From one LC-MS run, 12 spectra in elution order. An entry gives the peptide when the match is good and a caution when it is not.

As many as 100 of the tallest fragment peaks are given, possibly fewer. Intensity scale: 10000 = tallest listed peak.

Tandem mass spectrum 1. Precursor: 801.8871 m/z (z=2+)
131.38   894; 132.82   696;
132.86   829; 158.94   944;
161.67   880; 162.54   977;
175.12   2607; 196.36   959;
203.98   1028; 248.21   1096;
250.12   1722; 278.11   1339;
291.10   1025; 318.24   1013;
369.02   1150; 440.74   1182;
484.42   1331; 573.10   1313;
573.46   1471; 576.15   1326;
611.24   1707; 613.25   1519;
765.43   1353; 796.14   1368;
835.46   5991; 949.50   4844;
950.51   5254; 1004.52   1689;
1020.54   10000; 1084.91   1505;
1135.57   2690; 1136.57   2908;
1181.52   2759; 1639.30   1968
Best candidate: TSNYDANGSSSTIKR isolated at M+2, 90%
Theoretical neutral mass: 1599.7489 Da
Backbone bonds with an ion: 5 of 14
Protein's organism: Saccharomyces cerevisiae
Peak annotations:
m/z 175.12: y1
m/z 835.46: y8
m/z 949.50: y9
m/z 1020.54: y10
m/z 1135.57: y11
m/z 950.51: y9 M+1
m/z 1136.57: y11 M+1

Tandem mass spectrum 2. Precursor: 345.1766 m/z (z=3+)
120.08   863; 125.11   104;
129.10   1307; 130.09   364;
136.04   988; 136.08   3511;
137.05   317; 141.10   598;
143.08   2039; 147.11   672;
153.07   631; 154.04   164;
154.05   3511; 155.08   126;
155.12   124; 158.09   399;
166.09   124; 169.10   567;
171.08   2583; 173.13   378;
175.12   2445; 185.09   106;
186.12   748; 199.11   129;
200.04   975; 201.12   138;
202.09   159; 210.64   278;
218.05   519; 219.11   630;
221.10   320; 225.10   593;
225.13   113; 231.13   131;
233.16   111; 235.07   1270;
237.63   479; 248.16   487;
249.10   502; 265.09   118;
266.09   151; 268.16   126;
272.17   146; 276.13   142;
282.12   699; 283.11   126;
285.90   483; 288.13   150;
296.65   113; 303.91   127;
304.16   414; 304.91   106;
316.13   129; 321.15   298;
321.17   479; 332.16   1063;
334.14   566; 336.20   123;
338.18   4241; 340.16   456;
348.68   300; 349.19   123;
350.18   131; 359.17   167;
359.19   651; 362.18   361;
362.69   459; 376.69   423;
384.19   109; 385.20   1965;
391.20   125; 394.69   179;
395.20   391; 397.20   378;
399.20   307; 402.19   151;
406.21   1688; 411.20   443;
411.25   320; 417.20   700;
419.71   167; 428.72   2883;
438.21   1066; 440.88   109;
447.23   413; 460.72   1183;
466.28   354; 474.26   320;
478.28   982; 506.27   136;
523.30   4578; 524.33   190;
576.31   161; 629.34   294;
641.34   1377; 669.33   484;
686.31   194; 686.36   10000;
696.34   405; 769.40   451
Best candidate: LSM(+15.99)YK(+57.02)YR, 75%
Peak annotations:
m/z 175.12: y1
m/z 338.18: y2
m/z 523.30: y3
m/z 686.36: y4
m/z 417.20: y5^2
m/z 460.72: y6^2
m/z 201.12: b2
m/z 696.34: b5
m/z 348.68: b5^2
m/z 158.09: y1-17
m/z 321.15: y2-17
m/z 506.27: y3-17
m/z 669.33: y4-17
m/z 769.40: y5-64
m/z 385.20: y5-64^2
m/z 428.72: y6-64^2
m/z 340.16: b5-17^2
m/z 173.13: a2
m/z 136.08: Y immonium

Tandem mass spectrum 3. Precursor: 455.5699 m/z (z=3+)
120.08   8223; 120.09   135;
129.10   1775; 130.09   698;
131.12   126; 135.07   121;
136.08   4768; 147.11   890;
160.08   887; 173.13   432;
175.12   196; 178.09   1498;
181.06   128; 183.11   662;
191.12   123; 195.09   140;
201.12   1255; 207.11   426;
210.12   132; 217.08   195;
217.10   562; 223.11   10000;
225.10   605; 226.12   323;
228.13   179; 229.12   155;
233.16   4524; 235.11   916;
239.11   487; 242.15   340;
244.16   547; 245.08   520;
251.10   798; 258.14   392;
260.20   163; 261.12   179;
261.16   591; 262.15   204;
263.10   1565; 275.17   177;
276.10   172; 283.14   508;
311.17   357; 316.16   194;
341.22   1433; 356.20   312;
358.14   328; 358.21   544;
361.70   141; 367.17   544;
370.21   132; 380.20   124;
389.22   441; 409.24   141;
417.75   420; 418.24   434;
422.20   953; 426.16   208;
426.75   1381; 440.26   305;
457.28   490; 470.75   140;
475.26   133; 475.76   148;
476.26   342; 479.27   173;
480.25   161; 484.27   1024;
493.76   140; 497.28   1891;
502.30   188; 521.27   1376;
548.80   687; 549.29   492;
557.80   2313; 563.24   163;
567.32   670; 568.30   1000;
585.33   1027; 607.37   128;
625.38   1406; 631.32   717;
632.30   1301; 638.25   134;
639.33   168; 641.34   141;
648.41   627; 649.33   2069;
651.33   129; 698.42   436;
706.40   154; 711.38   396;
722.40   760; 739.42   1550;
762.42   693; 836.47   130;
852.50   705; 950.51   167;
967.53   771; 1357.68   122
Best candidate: SYFDLNKGH(+57.02)VK, 75%
Peak annotations:
m/z 147.11: y1
m/z 440.26: y3
m/z 497.28: y4
m/z 625.38: y5
m/z 739.42: y6
m/z 370.21: y6^2
m/z 852.50: y7
m/z 426.75: y7^2
m/z 967.53: y8
m/z 484.27: y8^2
m/z 557.80: y9^2
m/z 639.33: y10^2
m/z 251.10: b2
m/z 129.10: y1-18
m/z 130.09: y1-17
m/z 479.27: y4-18
m/z 480.25: y4-17
m/z 722.40: y6-17
m/z 361.70: y6-17^2
m/z 418.24: y7-17^2
m/z 950.51: y8-17
m/z 475.26: y8-18^2
m/z 475.76: y8-17^2
m/z 548.80: y9-18^2
m/z 549.29: y9-17^2
m/z 223.11: a2
m/z 201.12: internal-DL-28
m/z 228.13: internal-LN
m/z 229.12: internal-DL
m/z 235.11: internal-FD-28
m/z 263.10: internal-FD
m/z 380.20: internal-KGH(+57.02)
m/z 426.16: internal-YFD
m/z 120.08: F immonium
m/z 136.08: Y immonium

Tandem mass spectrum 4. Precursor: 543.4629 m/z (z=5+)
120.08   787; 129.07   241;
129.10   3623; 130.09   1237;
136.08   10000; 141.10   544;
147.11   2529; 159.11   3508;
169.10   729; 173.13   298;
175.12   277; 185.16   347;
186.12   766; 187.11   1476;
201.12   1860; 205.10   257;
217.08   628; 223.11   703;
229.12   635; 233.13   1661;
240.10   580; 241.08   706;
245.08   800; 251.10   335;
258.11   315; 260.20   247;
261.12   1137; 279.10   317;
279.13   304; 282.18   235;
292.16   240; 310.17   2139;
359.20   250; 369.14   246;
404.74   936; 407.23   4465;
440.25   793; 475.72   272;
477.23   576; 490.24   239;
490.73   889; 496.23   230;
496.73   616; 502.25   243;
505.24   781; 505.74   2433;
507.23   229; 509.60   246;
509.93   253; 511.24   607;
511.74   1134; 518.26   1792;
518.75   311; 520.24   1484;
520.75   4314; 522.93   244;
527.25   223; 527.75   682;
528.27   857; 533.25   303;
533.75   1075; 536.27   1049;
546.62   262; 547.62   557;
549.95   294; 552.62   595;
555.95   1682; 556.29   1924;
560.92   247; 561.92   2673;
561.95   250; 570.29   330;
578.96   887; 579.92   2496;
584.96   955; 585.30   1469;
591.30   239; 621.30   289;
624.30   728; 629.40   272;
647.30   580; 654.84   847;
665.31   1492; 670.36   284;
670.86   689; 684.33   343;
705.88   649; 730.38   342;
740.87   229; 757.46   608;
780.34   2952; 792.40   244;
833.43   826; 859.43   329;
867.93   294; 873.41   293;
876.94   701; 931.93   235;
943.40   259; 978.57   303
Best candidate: SVIKSVH(+57.02)AVHSHADGTSYDEEPYK, 40%; alternatively SVIK(+57.02)SVHAVHSHADGTSYDEEPYK, 35%
Peak annotations (first sequence):
m/z 147.11: y1
m/z 310.17: y2
m/z 407.23: y3
m/z 536.27: y4
m/z 665.31: y5
m/z 780.34: y6
m/z 943.40: y7
m/z 187.11: b2
m/z 404.74: b7^2
m/z 440.25: b8^2
m/z 978.57: b9
m/z 705.88: b13^2
m/z 528.27: b15^3
m/z 561.95: b16^3
m/z 129.10: y1-18
m/z 130.09: y1-17
m/z 292.16: y2-18
m/z 518.26: y4-18
m/z 647.30: y5-18
m/z 169.10: b2-18
m/z 282.18: b3-18
m/z 833.43: b16-18^2
m/z 876.94: b17-18^2
m/z 159.11: a2
m/z 217.08: internal-DE-28
m/z 223.11: internal-SY-28
m/z 233.13: internal-PY-28
m/z 245.08: internal-DE
m/z 251.10: internal-SY
m/z 261.12: internal-PY
m/z 279.10: internal-YD
m/z 502.25: internal-H(+57.02)AVH
m/z 136.08: Y immonium

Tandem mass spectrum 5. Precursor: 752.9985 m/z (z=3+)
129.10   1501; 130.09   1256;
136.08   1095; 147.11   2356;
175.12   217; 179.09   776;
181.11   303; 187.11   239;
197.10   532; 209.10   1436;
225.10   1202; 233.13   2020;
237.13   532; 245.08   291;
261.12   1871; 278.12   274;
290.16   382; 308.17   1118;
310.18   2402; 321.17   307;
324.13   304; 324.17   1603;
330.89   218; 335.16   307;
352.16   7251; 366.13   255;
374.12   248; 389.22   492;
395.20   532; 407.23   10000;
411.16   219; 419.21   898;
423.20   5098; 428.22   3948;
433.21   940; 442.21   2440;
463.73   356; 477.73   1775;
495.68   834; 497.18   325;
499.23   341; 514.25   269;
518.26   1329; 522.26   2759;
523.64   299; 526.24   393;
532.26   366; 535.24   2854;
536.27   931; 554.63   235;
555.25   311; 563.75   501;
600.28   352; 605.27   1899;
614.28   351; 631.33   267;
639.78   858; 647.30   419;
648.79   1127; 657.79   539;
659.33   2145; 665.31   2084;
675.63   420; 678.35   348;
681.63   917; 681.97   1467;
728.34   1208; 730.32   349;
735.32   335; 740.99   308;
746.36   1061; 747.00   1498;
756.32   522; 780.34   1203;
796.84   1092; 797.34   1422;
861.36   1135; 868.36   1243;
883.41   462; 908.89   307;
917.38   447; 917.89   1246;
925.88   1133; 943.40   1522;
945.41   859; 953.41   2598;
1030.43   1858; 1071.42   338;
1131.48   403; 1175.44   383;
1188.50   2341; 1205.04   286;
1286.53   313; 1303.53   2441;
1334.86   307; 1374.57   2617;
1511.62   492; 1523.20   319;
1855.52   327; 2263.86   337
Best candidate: (+27.99)-SVHAVHSHADGTSYDEEPYK, 85%
Theoretical neutral mass: 2255.9720 Da
Precursor error: +0.8 ppm
Backbone bonds with an ion: 18 of 19
Protein's organism: Saccharomyces cerevisiae
Peak annotations:
m/z 147.11: y1
m/z 310.18: y2
m/z 407.23: y3
m/z 536.27: y4
m/z 665.31: y5
m/z 780.34: y6
m/z 943.40: y7
m/z 1030.43: y8
m/z 1131.48: y9
m/z 1188.50: y10
m/z 1303.53: y11
m/z 1374.57: y12
m/z 1511.62: y13
m/z 756.32: y13^2
m/z 868.36: y15^2
m/z 917.89: y16^2
m/z 953.41: y17^2
m/z 681.63: y18^3
m/z 352.16: b3
m/z 423.20: b4
m/z 522.26: b5
m/z 659.33: b6
m/z 746.36: b7
m/z 883.41: b8
m/z 442.21: b8^2
m/z 477.73: b9^2
m/z 535.24: b10^2
m/z 563.75: b11^2
m/z 614.28: b12^2
m/z 657.79: b13^2
m/z 796.84: b15^2
m/z 861.36: b16^2
m/z 925.88: b17^2
m/z 129.10: y1-18
m/z 130.09: y1-17
m/z 389.22: y3-18
m/z 518.26: y4-18
m/z 647.30: y5-18
m/z 908.89: y16-18^2
m/z 728.34: b7-18
m/z 433.21: b8-18^2
m/z 526.24: b10-18^2
m/z 605.27: b12-18^2
m/z 648.79: b13-18^2
m/z 730.32: b14-18^2
m/z 187.11: a2
m/z 324.17: a3
m/z 395.20: a4
m/z 631.33: a6
m/z 747.00: prec-18^3
m/z 181.11: internal-HA-28
m/z 197.10: internal-HS-28
m/z 209.10: internal-HA
m/z 225.10: internal-HS
m/z 233.13: internal-PY-28
m/z 237.13: internal-VH
m/z 245.08: internal-DE
m/z 261.12: internal-PY
m/z 308.17: internal-VHA
m/z 324.13: internal-HAD
m/z 366.13: internal-SYD
m/z 374.12: internal-DEE
m/z 411.16: internal-SHAD
m/z 136.08: Y immonium
m/z 681.97: y18^3 M+1
m/z 797.34: b15^2 M+1

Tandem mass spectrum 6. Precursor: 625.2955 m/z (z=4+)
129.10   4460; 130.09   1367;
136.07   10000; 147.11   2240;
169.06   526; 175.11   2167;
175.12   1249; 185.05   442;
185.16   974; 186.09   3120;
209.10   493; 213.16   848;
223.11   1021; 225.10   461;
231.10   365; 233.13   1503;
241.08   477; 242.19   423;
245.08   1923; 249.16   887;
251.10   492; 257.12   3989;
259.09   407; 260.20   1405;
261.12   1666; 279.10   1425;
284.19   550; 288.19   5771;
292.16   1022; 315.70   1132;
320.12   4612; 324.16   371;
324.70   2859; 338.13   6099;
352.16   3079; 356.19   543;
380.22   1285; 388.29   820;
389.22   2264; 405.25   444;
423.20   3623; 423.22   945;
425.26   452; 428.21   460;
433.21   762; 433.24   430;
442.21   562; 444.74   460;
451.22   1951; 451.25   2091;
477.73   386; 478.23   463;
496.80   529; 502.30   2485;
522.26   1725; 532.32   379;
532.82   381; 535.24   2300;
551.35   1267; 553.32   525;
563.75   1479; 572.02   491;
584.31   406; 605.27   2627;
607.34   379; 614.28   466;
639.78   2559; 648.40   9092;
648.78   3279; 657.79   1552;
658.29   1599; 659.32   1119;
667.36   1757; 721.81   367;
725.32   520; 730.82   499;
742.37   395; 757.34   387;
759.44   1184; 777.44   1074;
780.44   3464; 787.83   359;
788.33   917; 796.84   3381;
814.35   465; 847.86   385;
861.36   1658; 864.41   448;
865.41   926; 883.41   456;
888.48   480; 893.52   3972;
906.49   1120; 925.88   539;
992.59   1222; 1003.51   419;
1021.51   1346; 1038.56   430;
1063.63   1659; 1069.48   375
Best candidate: (+27.99)-SVHAVHSHADGTSYDEEPYKIK, 75%; alternatively S(+27.99)VHAVHSHADGTSYDEEPYKIK, 15%
Protein's organism: Saccharomyces cerevisiae
Peak annotations (first sequence):
m/z 147.11: y1
m/z 260.20: y2
m/z 388.29: y3
m/z 551.35: y4
m/z 648.40: y5
m/z 324.70: y5^2
m/z 777.44: y6
m/z 906.49: y7
m/z 1021.51: y8
m/z 352.16: b3
m/z 423.20: b4
m/z 522.26: b5
m/z 659.32: b6
m/z 883.41: b8
m/z 442.21: b8^2
m/z 477.73: b9^2
m/z 1069.48: b10
m/z 535.24: b10^2
m/z 563.75: b11^2
m/z 614.28: b12^2
m/z 657.79: b13^2
m/z 796.84: b15^2
m/z 861.36: b16^2
m/z 925.88: b17^2
m/z 129.10: y1-18
m/z 130.09: y1-17
m/z 242.19: y2-18
m/z 759.44: y6-18
m/z 380.22: y6-18^2
m/z 888.48: y7-18
m/z 444.74: y7-18^2
m/z 1003.51: y8-18
m/z 865.41: b8-18
m/z 433.21: b8-18^2
m/z 605.27: b12-18^2
m/z 648.78: b13-18^2
m/z 787.83: b15-18^2
m/z 324.16: a3
m/z 209.10: internal-HA
m/z 223.11: internal-SY-28
m/z 225.10: internal-HS
m/z 231.10: internal-EE-28
m/z 233.13: internal-PY-28
m/z 241.08: internal-EE-18
m/z 245.08: internal-DE
m/z 251.10: internal-SY
m/z 259.09: internal-EE
m/z 261.12: internal-PY
m/z 279.10: internal-YD
m/z 292.16: internal-YK
m/z 389.22: internal-PYK
m/z 405.25: internal-YKI
m/z 502.30: internal-PYKI
m/z 136.07: Y immonium
m/z 478.23: b9^2 M+1
m/z 658.29: b13^2 M+1

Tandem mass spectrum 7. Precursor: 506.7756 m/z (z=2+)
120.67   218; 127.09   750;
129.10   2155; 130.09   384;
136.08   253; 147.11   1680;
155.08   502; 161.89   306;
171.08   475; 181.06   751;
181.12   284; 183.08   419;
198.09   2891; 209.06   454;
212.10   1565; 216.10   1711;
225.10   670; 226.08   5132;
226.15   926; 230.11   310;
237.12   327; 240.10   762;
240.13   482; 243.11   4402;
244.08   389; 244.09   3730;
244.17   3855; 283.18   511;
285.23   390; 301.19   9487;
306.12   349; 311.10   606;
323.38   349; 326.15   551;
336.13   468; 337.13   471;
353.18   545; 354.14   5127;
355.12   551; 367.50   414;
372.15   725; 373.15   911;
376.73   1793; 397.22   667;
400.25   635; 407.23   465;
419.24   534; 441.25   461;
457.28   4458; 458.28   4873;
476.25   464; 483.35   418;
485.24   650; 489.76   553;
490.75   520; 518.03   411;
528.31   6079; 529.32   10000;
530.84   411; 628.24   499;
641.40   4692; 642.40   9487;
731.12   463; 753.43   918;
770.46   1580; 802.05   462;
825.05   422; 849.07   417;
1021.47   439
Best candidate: (+27.99)-NTQLAGVGPK, 80%; alternatively NT(+27.99)QLAGVGPK, 5%
Protein's organism: Saccharomyces cerevisiae
Peak annotations (first sequence):
m/z 147.11: y1
m/z 244.17: y2
m/z 301.19: y3
m/z 400.25: y4
m/z 457.28: y5
m/z 528.31: y6
m/z 641.40: y7
m/z 244.09: b2
m/z 372.15: b3
m/z 485.24: b4
m/z 129.10: y1-18
m/z 130.09: y1-17
m/z 226.15: y2-18
m/z 283.18: y3-18
m/z 226.08: b2-18
m/z 354.14: b3-18
m/z 355.12: b3-17
m/z 216.10: a2
m/z 127.09: internal-GP-28
m/z 155.08: internal-GP
m/z 212.10: internal-TQ-18
m/z 230.11: internal-TQ

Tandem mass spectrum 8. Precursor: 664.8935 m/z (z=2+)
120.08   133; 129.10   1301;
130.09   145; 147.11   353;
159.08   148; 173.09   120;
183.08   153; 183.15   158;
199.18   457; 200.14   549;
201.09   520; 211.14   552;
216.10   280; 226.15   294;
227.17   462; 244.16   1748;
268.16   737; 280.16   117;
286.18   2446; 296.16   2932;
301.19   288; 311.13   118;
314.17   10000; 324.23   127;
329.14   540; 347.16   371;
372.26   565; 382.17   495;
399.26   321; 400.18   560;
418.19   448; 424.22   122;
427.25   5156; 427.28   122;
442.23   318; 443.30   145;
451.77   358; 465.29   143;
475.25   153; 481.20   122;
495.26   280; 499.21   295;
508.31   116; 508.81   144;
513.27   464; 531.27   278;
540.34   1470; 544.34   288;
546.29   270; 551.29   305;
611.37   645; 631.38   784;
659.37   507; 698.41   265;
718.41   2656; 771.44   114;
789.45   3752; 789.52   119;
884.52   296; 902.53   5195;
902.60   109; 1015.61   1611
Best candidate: (+27.99)-ATLILASSTAKPK, 85%
Theoretical neutral mass: 1327.7711 Da
Precursor error: +1.0 ppm
Backbone bonds with an ion: 11 of 12
Protein's organism: Saccharomyces cerevisiae
Peak annotations:
m/z 147.11: y1
m/z 244.16: y2
m/z 372.26: y3
m/z 443.30: y4
m/z 544.34: y5
m/z 631.38: y6
m/z 718.41: y7
m/z 789.45: y8
m/z 902.53: y9
m/z 451.77: y9^2
m/z 1015.61: y10
m/z 508.31: y10^2
m/z 201.09: b2
m/z 314.17: b3
m/z 427.25: b4
m/z 540.34: b5
m/z 611.37: b6
m/z 698.41: b7
m/z 129.10: y1-18
m/z 130.09: y1-17
m/z 226.15: y2-18
m/z 771.44: y8-18
m/z 884.52: y9-18
m/z 183.08: b2-18
m/z 296.16: b3-18
m/z 173.09: a2
m/z 286.18: a3
m/z 399.26: a4
m/z 159.08: internal-AS
m/z 199.18: internal-LI-28
m/z 200.14: internal-AK
m/z 227.17: internal-LI
m/z 301.19: internal-TAK
m/z 347.16: internal-ASST
m/z 508.81: y10^2 M+1

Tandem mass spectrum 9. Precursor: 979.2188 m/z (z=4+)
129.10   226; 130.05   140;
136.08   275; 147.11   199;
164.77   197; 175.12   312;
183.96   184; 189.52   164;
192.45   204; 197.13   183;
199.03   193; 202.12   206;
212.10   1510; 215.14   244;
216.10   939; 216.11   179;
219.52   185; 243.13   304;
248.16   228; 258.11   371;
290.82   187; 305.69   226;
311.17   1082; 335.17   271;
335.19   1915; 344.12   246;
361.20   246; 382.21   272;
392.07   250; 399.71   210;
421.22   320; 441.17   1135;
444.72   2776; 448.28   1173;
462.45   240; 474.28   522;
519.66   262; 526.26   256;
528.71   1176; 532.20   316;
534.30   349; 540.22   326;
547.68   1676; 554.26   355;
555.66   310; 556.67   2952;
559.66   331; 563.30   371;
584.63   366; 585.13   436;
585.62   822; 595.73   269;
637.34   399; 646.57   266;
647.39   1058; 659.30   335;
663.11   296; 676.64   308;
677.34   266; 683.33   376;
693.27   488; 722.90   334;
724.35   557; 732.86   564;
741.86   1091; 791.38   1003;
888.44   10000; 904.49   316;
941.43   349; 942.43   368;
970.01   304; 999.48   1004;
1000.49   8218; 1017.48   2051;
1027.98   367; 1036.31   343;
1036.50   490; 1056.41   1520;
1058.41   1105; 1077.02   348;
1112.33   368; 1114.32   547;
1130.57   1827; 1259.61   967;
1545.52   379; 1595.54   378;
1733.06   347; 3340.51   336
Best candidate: VSPHLLSSTSSNGNTISC(+57.02)PNVATNSQELEPNNDISTK isolated at M+1, 40%; alternatively VSPHLLSSTSSNGNTISC(+57.02)PNVATN(+0.98)SQELEPNNDISTK, 30%; alternatively VSPHLLSSTSSNGNTISC(+57.02)PN(+0.98)VATNSQELEPNNDISTK, 15%; alternatively VSPHLLSSTSSNGNTISC(+57.02)PNVATNSQ(+0.98)ELEPNNDISTK, 5%
Protein's organism: Saccharomyces cerevisiae
Peak annotations (first sequence):
m/z 147.11: y1
m/z 248.16: y2
m/z 335.19: y3
m/z 448.28: y4
m/z 563.30: y5
m/z 677.34: y6
m/z 791.38: y7
m/z 888.44: y8
m/z 444.72: y8^2
m/z 1017.48: y9
m/z 1130.57: y10
m/z 1259.61: y11
m/z 421.22: b4
m/z 534.30: b5
m/z 647.39: b6
m/z 741.86: b15^2
m/z 1077.02: b21^2
m/z 129.10: y1-18
m/z 999.48: y9-18
m/z 904.49: b9-18
m/z 732.86: b15-18^2
m/z 197.13: internal-TI-18
m/z 212.10: internal-PN
m/z 215.14: internal-TI
m/z 216.10: internal-NT
m/z 243.13: internal-EL
m/z 258.11: internal-QE
m/z 311.17: internal-PNV
m/z 344.12: internal-NND
m/z 382.21: internal-PNVA
m/z 441.17: internal-PNND
m/z 554.26: internal-PNNDI
m/z 1000.49: y9-18 M+1

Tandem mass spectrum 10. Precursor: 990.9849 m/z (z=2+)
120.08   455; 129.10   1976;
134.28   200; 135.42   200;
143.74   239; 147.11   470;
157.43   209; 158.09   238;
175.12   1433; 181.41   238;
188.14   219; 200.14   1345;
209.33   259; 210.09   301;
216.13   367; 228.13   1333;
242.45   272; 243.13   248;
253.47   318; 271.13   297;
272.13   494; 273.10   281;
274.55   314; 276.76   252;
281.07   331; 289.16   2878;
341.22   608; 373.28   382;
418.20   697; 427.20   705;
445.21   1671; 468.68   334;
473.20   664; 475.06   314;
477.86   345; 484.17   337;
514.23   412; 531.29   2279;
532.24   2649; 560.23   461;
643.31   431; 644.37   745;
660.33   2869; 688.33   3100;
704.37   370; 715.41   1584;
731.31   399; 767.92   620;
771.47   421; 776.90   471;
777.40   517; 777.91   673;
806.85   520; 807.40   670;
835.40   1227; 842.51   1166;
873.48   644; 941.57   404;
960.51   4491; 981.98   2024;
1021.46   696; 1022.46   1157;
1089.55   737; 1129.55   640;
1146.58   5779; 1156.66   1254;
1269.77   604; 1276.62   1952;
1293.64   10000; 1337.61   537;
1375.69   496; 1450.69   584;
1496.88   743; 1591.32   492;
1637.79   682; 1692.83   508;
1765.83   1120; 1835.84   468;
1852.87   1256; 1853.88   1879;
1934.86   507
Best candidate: KSED(-18.01)FVFGESSAALLENR, 70%; alternatively KSE(-18.01)DFVFGESSAALLENR, 20%
Protein's organism: Saccharomyces cerevisiae
Peak annotations (first sequence):
m/z 175.12: y1
m/z 289.16: y2
m/z 418.20: y3
m/z 531.29: y4
m/z 644.37: y5
m/z 715.41: y6
m/z 873.48: y8
m/z 960.51: y9
m/z 1089.55: y10
m/z 1146.58: y11
m/z 1293.64: y12
m/z 1765.83: y16
m/z 1852.87: y17
m/z 216.13: b2
m/z 688.33: b6
m/z 835.40: b7
m/z 1021.46: b9
m/z 1337.61: b13
m/z 1450.69: b14
m/z 158.09: y1-17
m/z 272.13: y2-17
m/z 1129.55: y11-17
m/z 1276.62: y12-17
m/z 1375.69: y13-17
m/z 1835.84: y17-17
m/z 188.14: a2
m/z 660.33: a6
m/z 807.40: a7
m/z 981.98: prec-18^2
m/z 243.13: internal-LE
m/z 473.20: internal-ED(-18.01)FV
m/z 120.08: F immonium
m/z 1853.88: y17 M+1

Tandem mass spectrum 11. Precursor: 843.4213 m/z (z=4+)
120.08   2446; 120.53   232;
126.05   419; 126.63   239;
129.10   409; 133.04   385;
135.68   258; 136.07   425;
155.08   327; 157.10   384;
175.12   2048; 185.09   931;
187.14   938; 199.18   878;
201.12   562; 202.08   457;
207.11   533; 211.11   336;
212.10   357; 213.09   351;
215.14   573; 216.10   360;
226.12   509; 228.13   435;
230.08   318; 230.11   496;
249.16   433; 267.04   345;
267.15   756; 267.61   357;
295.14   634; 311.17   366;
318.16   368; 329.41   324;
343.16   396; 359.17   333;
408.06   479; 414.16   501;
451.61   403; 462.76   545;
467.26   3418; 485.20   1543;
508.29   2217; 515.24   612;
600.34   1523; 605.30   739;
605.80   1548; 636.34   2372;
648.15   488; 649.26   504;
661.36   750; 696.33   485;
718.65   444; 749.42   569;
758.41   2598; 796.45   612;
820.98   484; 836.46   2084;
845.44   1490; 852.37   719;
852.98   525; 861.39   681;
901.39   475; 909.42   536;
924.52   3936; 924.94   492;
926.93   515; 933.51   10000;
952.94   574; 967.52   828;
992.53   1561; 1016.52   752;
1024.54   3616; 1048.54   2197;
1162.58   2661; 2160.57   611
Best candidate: QTSNATNTNPM(+15.99)HPQSLLAATLNDPSLQSFVR isolated at M+1, 80%
Peak annotations:
m/z 175.12: y1
m/z 508.29: y4
m/z 636.34: y5
m/z 749.42: y6
m/z 836.46: y7
m/z 933.51: y8
m/z 467.26: y8^2
m/z 1048.54: y9
m/z 1162.58: y10
m/z 230.11: b2
m/z 212.10: b2-18
m/z 213.09: b2-17
m/z 414.16: b4-17
m/z 485.20: b5-17
m/z 952.94: b18-18^2
m/z 157.10: internal-PS-28
m/z 185.09: internal-PS
m/z 187.14: internal-TL-28
m/z 201.12: internal-SL
m/z 202.08: internal-SN
m/z 215.14: internal-TL
m/z 216.10: internal-TN
m/z 226.12: internal-PQ
m/z 228.13: internal-LN
m/z 230.08: internal-ND
m/z 343.16: internal-LND
m/z 120.08: F immonium

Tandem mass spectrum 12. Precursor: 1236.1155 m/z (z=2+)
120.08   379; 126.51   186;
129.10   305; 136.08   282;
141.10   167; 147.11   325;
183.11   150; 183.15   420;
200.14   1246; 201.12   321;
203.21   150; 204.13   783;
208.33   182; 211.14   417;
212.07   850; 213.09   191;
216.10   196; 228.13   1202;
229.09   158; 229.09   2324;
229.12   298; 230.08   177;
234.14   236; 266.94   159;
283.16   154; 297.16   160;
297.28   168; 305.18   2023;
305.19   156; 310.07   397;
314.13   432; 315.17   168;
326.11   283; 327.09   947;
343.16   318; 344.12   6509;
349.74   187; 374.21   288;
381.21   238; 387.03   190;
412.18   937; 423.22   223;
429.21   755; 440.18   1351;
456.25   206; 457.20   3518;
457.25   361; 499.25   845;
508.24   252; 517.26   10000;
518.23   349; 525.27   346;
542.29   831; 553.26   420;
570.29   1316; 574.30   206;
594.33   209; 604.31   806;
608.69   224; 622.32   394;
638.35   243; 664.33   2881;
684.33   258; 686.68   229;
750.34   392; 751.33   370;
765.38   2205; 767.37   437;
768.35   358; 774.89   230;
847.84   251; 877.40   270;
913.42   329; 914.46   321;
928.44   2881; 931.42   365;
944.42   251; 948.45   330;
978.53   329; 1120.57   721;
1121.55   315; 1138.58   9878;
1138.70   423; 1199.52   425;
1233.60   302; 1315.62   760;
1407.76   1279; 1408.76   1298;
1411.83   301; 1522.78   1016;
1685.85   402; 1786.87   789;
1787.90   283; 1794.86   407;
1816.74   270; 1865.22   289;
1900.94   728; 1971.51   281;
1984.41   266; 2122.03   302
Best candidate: NNDLLNTYDGLVPIYTFPDTGK isolated at M+1, 99%
Theoretical neutral mass: 2469.2064 Da
Backbone bonds with an ion: 16 of 21
Protein's organism: Saccharomyces cerevisiae
Peak annotations:
m/z 147.11: y1
m/z 204.13: y2
m/z 305.18: y3
m/z 517.26: y5
m/z 664.33: y6
m/z 765.38: y7
m/z 928.44: y8
m/z 1138.58: y10
m/z 1407.76: y13
m/z 1522.78: y14
m/z 1685.85: y15
m/z 1900.94: y17
m/z 229.09: b2
m/z 344.12: b3
m/z 457.20: b4
m/z 570.29: b5
m/z 684.33: b6
m/z 948.45: b8
m/z 129.10: y1-18
m/z 499.25: y5-18
m/z 1120.57: y10-18
m/z 212.07: b2-17
m/z 326.11: b3-18
m/z 327.09: b3-17
m/z 440.18: b4-17
m/z 553.26: b5-17
m/z 767.37: b7-18
m/z 768.35: b7-17
m/z 931.42: b8-17
m/z 1315.62: b12-17
m/z 429.21: a4
m/z 542.29: a5
m/z 183.15: internal-PI-28
m/z 200.14: internal-LN-28
m/z 201.12: internal-DL-28
m/z 211.14: internal-PI
m/z 213.09: internal-PD
m/z 216.10: internal-NT
m/z 228.13: internal-LN
m/z 229.12: internal-DL
m/z 230.08: internal-ND
m/z 314.13: internal-PDT
m/z 343.16: internal-NDL
m/z 374.21: internal-PIY
m/z 456.25: internal-NDLL
m/z 525.27: internal-IYTF
m/z 622.32: internal-PIYTF
m/z 120.08: F immonium
m/z 136.08: Y immonium
m/z 1408.76: y13 M+1

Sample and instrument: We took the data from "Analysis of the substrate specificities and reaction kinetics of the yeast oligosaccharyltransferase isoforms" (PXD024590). The sample analysed here came from Saccharomyces cerevisiae. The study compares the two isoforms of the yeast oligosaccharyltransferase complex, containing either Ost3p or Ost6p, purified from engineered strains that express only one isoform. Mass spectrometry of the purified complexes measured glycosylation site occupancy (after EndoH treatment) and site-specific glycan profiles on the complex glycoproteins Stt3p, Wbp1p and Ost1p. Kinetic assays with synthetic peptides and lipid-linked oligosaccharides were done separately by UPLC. Experimental condition: strain: BY4742 derivative; material: purified oligosaccharyltransferase complex; genotype: OST3 complex only (ost6 deletion, OST3 overexpression, OST4-1D4 tag); extract: tryptic peptides, EndoH deglycosylated. The proteins underwent trypsin digestion. Spectra from Q Exactive, fragmentation method HCD.